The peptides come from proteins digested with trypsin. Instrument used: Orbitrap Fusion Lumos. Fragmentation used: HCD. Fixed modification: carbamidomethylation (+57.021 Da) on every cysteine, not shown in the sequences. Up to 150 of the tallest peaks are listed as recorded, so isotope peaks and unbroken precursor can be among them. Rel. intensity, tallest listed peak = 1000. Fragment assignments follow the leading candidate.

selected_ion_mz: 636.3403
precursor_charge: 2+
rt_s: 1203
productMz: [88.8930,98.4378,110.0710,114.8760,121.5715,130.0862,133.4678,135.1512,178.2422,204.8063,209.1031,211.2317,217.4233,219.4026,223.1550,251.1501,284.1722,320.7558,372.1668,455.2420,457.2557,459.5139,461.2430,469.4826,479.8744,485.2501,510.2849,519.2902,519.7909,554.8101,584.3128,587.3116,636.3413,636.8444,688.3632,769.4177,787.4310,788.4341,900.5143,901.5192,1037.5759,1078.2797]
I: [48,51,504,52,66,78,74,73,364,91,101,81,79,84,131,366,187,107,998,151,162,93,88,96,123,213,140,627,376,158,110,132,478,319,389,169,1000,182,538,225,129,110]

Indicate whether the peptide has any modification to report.
No, there is none to report.

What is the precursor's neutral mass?
That works out to 1270.666 Da: (m/z − 1.00728) × 2.

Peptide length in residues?
Length: 11 residues.

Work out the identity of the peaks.
- 110.0710: immonium H
- 130.0862: y1-NH3+
- 209.1031: internal AH
- 223.1550: internal HI-CO
- 251.1501: internal HI
- 284.1722: y2+
- 372.1668: b3+
- 457.2557: a4+
- 485.2501: b4+
- 510.2849: y9-H2O++
- 519.2902: y9++
- 519.7909: y9++ iso1
- 554.8101: y10++
- 584.3128: b5+
- 587.3116: y5+
- 636.3413: precursor++
- 636.8444: precursor++ iso1
- 688.3632: y6+
- 769.4177: y7-H2O+
- 787.4310: y7+
- 788.4341: y7+ iso1
- 900.5143: y8+
- 901.5192: y8+ iso1
- 1037.5759: y9+

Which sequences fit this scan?
YAHIVTTTTHK (prob. 0.99)